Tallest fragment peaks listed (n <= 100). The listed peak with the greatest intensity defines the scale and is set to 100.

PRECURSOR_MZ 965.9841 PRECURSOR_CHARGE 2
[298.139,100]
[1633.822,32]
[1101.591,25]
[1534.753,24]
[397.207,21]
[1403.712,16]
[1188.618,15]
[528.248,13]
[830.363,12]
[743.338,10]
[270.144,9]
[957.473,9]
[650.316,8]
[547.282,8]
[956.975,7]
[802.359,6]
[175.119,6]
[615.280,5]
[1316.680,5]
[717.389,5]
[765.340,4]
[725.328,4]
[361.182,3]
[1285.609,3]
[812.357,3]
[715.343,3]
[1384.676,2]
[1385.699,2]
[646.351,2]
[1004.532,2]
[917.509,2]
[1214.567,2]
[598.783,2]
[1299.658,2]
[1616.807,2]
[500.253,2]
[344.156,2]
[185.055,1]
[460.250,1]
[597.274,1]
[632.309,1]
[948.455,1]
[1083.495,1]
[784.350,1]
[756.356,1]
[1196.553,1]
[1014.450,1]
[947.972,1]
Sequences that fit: {"QFTIGGLLE[Carbamidomethyl]ATEYEFR": "unlikely"}
Labelled peaks:
175.119	y1+
547.282	b5+
597.274	y4-NH3+
598.783	y9-H2O++
717.389	b7+
725.328	y5-H2O+
743.338	y5+
956.975	prec-H2O++
957.473	prec-NH3++
1083.495	y8-H2O+
1188.618	b11+
1196.553	y9-H2O+
1214.567	y9+
1299.658	b12-H2O+
1384.676	y11+

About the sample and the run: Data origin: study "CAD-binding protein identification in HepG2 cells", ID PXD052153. The sample was taken from Homo sapiens. Sample details: strain: HepG2; material: cell lysate; genotype: stable expression of FLAG-tagged CAD; treatment: pull-down with bait FLAG-CAD; extract: anti-FLAG M2 affinity purification, on-bead tryptic digest. The peptides result from digestion with trypsin. Instrument and fragmentation method: Q Exactive, HCD.